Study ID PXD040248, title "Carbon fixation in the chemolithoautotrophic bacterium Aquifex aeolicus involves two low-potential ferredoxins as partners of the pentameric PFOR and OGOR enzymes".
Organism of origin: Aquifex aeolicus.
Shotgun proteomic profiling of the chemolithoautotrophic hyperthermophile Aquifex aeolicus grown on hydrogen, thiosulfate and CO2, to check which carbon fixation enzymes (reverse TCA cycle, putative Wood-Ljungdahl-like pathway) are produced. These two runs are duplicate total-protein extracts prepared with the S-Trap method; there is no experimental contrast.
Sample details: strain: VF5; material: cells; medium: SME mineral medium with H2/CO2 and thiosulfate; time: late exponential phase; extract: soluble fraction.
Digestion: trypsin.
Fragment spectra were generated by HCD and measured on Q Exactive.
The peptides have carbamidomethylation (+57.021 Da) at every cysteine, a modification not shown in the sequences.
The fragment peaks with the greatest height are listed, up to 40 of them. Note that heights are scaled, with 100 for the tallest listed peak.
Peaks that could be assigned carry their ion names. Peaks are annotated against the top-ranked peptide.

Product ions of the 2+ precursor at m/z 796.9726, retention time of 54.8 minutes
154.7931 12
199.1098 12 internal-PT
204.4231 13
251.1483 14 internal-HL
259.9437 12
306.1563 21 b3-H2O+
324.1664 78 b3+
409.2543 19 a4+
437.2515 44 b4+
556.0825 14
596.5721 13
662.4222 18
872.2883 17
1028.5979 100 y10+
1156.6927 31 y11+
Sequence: VSHLKPSPTLTITAK (60%); something unlisted (40%)